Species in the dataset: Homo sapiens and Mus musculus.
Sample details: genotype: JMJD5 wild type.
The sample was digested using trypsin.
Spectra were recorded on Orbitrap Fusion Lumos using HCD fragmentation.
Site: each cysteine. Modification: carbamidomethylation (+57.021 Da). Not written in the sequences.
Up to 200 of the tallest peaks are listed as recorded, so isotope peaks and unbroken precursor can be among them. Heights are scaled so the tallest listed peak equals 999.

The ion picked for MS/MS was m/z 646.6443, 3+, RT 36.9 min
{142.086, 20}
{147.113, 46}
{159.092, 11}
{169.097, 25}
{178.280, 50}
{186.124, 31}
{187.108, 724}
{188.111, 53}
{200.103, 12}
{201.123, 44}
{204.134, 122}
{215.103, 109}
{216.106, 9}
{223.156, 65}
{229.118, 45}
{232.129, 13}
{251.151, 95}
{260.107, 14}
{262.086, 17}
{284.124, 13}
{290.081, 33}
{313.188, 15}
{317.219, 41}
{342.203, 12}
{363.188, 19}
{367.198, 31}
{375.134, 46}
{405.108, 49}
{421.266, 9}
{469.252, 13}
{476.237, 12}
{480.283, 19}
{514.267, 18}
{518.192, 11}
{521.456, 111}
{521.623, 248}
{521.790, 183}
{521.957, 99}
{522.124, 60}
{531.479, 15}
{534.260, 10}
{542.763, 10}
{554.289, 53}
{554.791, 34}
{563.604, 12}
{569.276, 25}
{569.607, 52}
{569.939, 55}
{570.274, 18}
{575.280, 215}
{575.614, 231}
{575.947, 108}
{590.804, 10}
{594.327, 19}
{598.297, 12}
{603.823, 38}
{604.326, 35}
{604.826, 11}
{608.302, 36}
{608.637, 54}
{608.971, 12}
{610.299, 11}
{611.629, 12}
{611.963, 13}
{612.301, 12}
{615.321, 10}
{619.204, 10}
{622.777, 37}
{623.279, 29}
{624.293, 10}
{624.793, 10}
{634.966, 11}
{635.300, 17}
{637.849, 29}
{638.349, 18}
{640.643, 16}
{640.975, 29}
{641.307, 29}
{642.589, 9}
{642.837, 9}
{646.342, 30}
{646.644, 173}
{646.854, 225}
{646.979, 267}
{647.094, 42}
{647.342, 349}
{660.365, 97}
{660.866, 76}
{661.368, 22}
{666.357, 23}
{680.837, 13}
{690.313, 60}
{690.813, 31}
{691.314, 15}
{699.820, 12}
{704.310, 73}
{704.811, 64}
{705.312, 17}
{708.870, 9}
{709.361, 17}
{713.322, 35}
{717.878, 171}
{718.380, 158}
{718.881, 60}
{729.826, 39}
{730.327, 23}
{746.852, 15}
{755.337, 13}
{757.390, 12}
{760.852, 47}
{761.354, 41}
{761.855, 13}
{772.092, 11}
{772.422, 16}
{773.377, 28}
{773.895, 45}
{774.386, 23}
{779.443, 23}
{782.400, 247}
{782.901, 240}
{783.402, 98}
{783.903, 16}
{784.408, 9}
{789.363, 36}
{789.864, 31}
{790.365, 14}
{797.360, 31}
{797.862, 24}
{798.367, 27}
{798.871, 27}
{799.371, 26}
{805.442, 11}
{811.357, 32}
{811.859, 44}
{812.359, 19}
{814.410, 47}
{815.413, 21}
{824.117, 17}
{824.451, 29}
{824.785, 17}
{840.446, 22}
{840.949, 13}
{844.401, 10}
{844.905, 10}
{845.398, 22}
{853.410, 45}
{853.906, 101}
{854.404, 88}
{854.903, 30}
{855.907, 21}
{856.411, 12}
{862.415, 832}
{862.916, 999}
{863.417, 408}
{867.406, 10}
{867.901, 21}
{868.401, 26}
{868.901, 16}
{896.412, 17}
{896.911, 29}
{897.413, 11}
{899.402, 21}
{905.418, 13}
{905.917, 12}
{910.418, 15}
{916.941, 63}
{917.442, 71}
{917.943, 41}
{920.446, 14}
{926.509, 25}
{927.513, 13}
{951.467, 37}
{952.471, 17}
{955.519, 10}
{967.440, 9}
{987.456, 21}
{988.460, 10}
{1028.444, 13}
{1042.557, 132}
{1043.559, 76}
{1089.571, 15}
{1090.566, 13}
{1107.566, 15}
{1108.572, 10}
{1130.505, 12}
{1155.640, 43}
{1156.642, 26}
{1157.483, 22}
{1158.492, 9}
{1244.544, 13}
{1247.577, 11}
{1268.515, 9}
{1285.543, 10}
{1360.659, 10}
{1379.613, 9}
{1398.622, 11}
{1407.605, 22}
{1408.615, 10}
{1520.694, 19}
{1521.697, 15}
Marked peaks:
y14^2 isotope	862.916
y14^2	862.415
a2	187.108
y14^2 2nd isotope	863.417
p^3 isotope	646.979
y13^2	782.400
y13^2 isotope	782.901
y14^3 isotope	575.614
y14^3	575.280
p^3	646.644
y12^2	717.878
y12^2 isotope	718.380
y2	204.134
b2	215.103
y14^3 2nd isotope	575.947
y14-NH3^2	853.906
y13^2 2nd isotope	783.402
y11^2	660.365
y14-NH3^2 isotope	854.404
y11^2 isotope	660.866
y12^2 2nd isotope	718.881
y15^3 isotope	608.637
y9^2	554.289
a2 isotope	188.111
internal-CED	405.108
y7	814.410
y1	147.113
b3	375.134
internal-DL	229.118
y14-H2O^2	853.410
internal-DL-CO	201.123
b13^2 isotope	811.859
y3	317.219
b12^2	729.826
y10^2	603.823
y8	951.467
y15^3	608.302
y10^2 isotope	604.326
y9^2 isotope	554.791
internal-CE	290.081
b13^2	811.357
y2-H2O	186.124
y14-NH3^2 2nd isotope	854.903
p-NH3^3	640.975
p-NH3^3 isotope	641.307
b15^2 isotope	896.911
b14^2 isotope	868.401
b12^2 isotope	730.327
y11^2 2nd isotope	661.368
b14^2	867.901
y7 isotope	815.413
b8	987.456
y4	480.283
b13^2 2nd isotope	812.359
y5	594.327
internal-CE-CO	262.086
b15^2	896.412
y8 isotope	952.471
y12-NH3^2	709.361
p-H2O^3	640.643
y13^2 3rd isotope	783.903
b14^2 2nd isotope	868.901
y9	1107.566
internal-VC	260.107
y4-NH3^2	232.129
y6	757.390
y15^3 2nd isotope	608.971
y8^2	476.237
internal-CEDL	518.192
b15^2 2nd isotope	897.413
y10^2 2nd isotope	604.826
b5	619.204
b8 isotope	988.460
y9 isotope	1108.572
y12-H2O^2	708.870
b2 isotope	216.106
Proposed peptide: DVCEDLVRHGYNYLGK
How sure: firm, 99%
Other possibilities: nothing close
Precursor mass error: +0.5 ppm | Backbone bonds with an ion: 15 of 15 | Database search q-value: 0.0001 | Measured neutral mass: 1936.911 Da